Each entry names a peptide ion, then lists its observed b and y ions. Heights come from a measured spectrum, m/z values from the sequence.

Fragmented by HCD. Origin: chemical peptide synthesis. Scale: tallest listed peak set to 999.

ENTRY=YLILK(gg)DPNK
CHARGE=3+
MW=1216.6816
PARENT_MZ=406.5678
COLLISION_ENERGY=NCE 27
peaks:
(147.113, 86) = y1
(179.608, 25) = y3++
(261.156, 123) = y2
(277.155, 592) = b2
(358.208, 999) = y3
(390.239, 123) = b3
(414.732, 210) = y6++
(473.235, 321) = y4
(503.323, 25) = b4
(527.816, 25) = y8++
(715.373, 518) = y5
(828.457, 407) = y6
(941.541, 25) = y7

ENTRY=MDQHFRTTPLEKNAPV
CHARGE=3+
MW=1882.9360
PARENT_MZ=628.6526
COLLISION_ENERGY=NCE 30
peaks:
(215.139, 999) = y2
(247.075, 60) = b2
(286.176, 80) = y3
(375.133, 40) = b3
(408.185, 60) = b6++
(434.250, 160) = y8++
(458.708, 50) = b7++
(509.232, 270) = b8++
(512.192, 50) = b4
(528.314, 30) = y5
(557.759, 10) = b9++
(614.301, 130) = b10++
(657.357, 60) = y6
(659.261, 20) = b5
(678.822, 90) = b11++
(686.883, 130) = y12++
(742.869, 80) = b12++
(755.412, 160) = y13++
(799.891, 140) = b13++
(815.362, 20) = b6
(819.442, 40) = y14++
(835.409, 310) = b14++
(867.493, 190) = y8
(876.955, 90) = y15++
(916.409, 10) = b7
(1017.457, 90) = b8
(1227.594, 30) = b10
(1356.636, 40) = b11

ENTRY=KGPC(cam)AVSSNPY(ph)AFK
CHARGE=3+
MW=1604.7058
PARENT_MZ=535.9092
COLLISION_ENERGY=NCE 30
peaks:
(147.113, 70) = y1
(222.107, 20) = b4++
(257.626, 60) = b5++
(294.181, 50) = y2
(307.160, 60) = b6++
(350.676, 90) = b7++
(353.154, 599) = y5++
(365.218, 50) = y3
(410.175, 10) = y6++
(443.207, 70) = b4
(497.208, 20) = y8++
(514.244, 370) = b5
(608.248, 110) = y4
(613.313, 300) = b6
(700.345, 170) = b7
(705.301, 999) = y5
(787.377, 150) = b8
(819.344, 80) = y6
(901.420, 140) = b9
(906.376, 60) = y7
(993.408, 70) = y8

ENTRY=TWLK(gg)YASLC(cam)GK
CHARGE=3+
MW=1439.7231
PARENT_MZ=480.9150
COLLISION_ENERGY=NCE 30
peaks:
(147.113, 60) = y1
(204.134, 170) = y2
(239.128, 10) = y4++
(282.644, 20) = y5++
(288.134, 789) = b2
(318.163, 10) = y6++
(322.182, 40) = b4++
(364.165, 519) = y3
(399.694, 10) = y7++
(401.218, 110) = b3
(477.249, 330) = y4
(520.763, 210) = y8++
(564.281, 999) = y5
(577.305, 300) = y9++
(635.318, 639) = y6
(643.356, 70) = b4
(670.345, 40) = y10++
(798.381, 649) = y7
(806.420, 20) = b5
(1040.519, 60) = y8

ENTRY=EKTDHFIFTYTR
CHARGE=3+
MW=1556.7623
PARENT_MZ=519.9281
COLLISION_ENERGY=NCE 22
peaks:
(175.119, 30) = y1
(258.145, 20) = b2
(270.642, 50) = y4++
(276.167, 30) = y2
(306.143, 50) = b5++
(344.177, 80) = y5++
(379.677, 170) = b6++
(400.719, 20) = y6++
(436.219, 210) = b7++
(439.230, 170) = y3
(474.253, 50) = y7++
(509.753, 90) = b8++
(540.278, 430) = y4
(542.782, 70) = y8++
(560.277, 40) = b9++
(600.296, 40) = y9++
(611.278, 140) = b5
(641.809, 40) = b10++
(650.820, 460) = y10++
(687.346, 999) = y5
(714.867, 30) = y11++
(758.347, 80) = b6
(800.430, 270) = y6
(871.431, 30) = b7
(947.499, 40) = y7
(1018.499, 10) = b8

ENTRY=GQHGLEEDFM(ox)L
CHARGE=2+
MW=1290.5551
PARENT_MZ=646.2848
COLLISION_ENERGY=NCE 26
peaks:
(132.102, 100) = y1
(186.087, 30) = b2
(279.137, 799) = y2
(323.146, 120) = b3
(380.168, 70) = b4
(426.206, 160) = y3
(433.686, 160) = b8++
(507.220, 519) = b9++
(541.233, 40) = y4
(580.737, 480) = b10++
(622.294, 220) = b6
(670.275, 20) = y5
(751.337, 230) = b7
(866.364, 519) = b8
(1013.432, 999) = b9
(1160.468, 200) = b10

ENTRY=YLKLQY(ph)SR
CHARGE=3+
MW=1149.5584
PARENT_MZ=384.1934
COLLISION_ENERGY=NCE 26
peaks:
(175.119, 30) = y1
(262.151, 60) = y2
(277.155, 20) = b2
(317.123, 10) = y4++
(373.665, 40) = y5++
(437.713, 999) = y6++
(494.255, 899) = y7++
(505.181, 210) = y3
(633.239, 290) = y4
(746.323, 869) = y5
(874.418, 20) = y6